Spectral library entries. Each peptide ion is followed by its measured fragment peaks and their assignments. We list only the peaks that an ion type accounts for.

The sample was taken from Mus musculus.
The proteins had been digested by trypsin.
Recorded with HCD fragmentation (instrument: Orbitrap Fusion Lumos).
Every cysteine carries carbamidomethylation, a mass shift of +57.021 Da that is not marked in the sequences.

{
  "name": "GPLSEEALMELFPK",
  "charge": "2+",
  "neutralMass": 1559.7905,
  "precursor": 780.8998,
  "peaks": [[120.0808, 4294, "immonium F"], [127.0865, 6103, "a2"], [129.1023, 1813, "y1-H2O"], [147.1124, 1884, "y1"], [155.0812, 10000, "b2"], [240.1713, 1595, "a3"], [244.1652, 6851, "y2"], [268.1654, 2025, "b3"], [391.2356, 2206, "y3"], [504.3169, 1029, "y4"], [764.3969, 1110, "y6"], [948.5147, 2737, "y8"], [1077.5573, 1941, "y9"], [1206.5970, 1316, "y10"], [1293.6418, 3140, "y11"]]
}
Confidence: high